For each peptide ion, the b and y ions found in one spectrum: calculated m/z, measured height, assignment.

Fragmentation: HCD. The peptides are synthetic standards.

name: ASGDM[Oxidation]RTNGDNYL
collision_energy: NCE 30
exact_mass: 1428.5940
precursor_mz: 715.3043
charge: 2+
peak_list:
  132.102: 0.174  # y1
  159.076: 0.273  # b2
  295.165: 0.827  # y2
  331.125: 0.138  # b4
  409.208: 0.046  # y3
  425.180: 0.036  # b8²⁺
  453.690: 0.046  # b9²⁺
  478.160: 0.043  # b5
  511.204: 0.252  # b10²⁺
  568.225: 0.775  # b11²⁺
  634.261: 0.119  # b6
  649.757: 0.514  # b12²⁺
  735.309: 0.198  # b7
  849.352: 0.252  # b8
  906.373: 0.098  # b9
  952.448: 0.052  # y8
  1021.400: 0.468  # b10
  1099.484: 0.043  # y9
  1135.443: 1.000  # b11
  1271.532: 0.081  # y11
  1298.507: 0.088  # b12

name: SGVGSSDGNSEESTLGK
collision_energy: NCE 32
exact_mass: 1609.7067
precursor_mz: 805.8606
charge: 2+
peak_list:
  145.061: 0.269  # b2
  147.113: 0.139  # y1
  204.134: 0.964  # y2
  244.129: 0.527  # b3
  301.151: 0.343  # b4
  317.218: 0.410  # y3
  388.183: 0.130  # b5
  418.266: 0.409  # y4
  505.298: 0.658  # y5
  590.242: 0.060  # b7
  612.273: 0.037  # y12²⁺
  634.341: 0.506  # y6
  655.789: 0.042  # y13²⁺
  684.300: 0.058  # y14²⁺
  733.834: 0.138  # y15²⁺
  761.306: 0.046  # b9
  763.383: 0.331  # y7
  848.338: 0.045  # b10
  850.415: 0.653  # y8
  964.458: 0.283  # y9
  1021.480: 1.000  # y10
  1136.507: 0.720  # y11
  1223.539: 0.920  # y12
  1310.571: 0.500  # y13
  1367.592: 0.981  # y14

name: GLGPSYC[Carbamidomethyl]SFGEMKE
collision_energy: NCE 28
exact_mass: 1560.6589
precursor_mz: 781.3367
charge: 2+
peak_list:
  148.060: 0.064  # y1
  171.113: 0.284  # b2
  228.134: 0.172  # b3
  276.155: 0.547  # y2
  325.187: 0.031  # b4
  407.196: 0.412  # y3
  412.219: 0.056  # b5
  494.199: 0.019  # y8²⁺
  536.238: 0.078  # y4
  575.282: 0.065  # b6
  575.731: 0.022  # y9²⁺
  593.260: 0.406  # y5
  619.247: 0.019  # y10²⁺
  667.773: 1.000  # y11²⁺
  696.284: 0.812  # y12²⁺
  735.313: 0.031  # b7
  740.328: 0.270  # y6
  822.345: 0.012  # b8
  827.360: 0.452  # y7
  987.391: 0.744  # y8
  1026.435: 0.013  # b10
  1150.454: 0.468  # y9
  1155.478: 0.043  # b11
  1237.486: 0.434  # y10
  1286.518: 0.035  # b12
  1334.539: 0.184  # y11
  1391.561: 0.328  # y12

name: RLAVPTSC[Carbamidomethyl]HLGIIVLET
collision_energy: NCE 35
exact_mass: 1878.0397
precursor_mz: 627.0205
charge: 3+
peak_list:
  120.066: 0.136  # y1
  249.108: 0.024  # y2
  319.703: 0.007  # b6²⁺
  341.230: 0.014  # b3
  440.298: 0.108  # b4
  511.764: 0.304  # b9²⁺
  568.306: 0.240  # b10²⁺
  596.816: 1.000  # b11²⁺
  653.358: 0.729  # b12²⁺
  709.900: 0.321  # b13²⁺
  725.430: 0.017  # b7
  759.435: 0.074  # b14²⁺
  885.461: 0.133  # b8
  1022.520: 0.047  # b9
  1135.604: 0.010  # b10